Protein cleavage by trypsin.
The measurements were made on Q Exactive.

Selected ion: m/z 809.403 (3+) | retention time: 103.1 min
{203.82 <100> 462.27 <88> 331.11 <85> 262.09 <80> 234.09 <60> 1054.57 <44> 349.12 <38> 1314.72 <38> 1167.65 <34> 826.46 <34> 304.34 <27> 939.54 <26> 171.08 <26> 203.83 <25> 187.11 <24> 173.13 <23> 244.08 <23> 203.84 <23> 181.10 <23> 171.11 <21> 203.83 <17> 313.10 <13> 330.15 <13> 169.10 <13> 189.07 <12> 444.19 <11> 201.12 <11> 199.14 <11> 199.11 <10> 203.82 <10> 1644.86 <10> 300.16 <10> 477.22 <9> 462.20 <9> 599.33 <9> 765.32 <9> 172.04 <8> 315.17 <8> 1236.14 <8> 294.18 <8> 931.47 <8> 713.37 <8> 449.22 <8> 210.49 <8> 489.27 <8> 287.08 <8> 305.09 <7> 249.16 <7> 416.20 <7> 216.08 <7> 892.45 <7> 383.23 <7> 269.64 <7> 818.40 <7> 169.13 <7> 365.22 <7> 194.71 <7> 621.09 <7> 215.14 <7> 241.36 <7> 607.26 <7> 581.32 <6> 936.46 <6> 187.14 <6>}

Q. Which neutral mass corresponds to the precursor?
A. 2425.187 Da = 3 × (m/z − 1.00728).

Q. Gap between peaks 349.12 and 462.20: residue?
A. The residue mass of leucine or isoleucine (L/I) is 113.08, which matches the gap of 113.08.

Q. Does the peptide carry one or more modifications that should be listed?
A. Yes. Present: carbamidomethylation on C1.

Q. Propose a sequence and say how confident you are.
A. C(+57.02)TSLYGTPTMFIDILNHPAFK
Probability: 0.99

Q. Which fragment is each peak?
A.
294.18	y2
365.22	y3
462.27	y4
599.33	y5
713.37	y6
826.46	y7
939.54	y8
1054.57	y9
1167.65	y10
1314.72	y11
262.09	b2
349.12	b3
462.20	b4
244.08	b2-H2O
331.11	b3-H2O
444.19	b4-H2O
607.26	b5-H2O
765.32	b7-H2O
234.09	a2
169.10	int(PA)
171.11	int(TP-CO)
173.13	int(SL-CO)
181.10	int(TP-H2O)
199.11	int(TP)
201.12	int(SL)
300.16	int(TPT)
330.15	int(PTM)
477.22	int(PTMF)
489.27	int(FIDI)

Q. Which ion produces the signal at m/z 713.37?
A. m/z 713.37 is identified as y6, representing the last 6 residues (NHPAFK), charge 1+.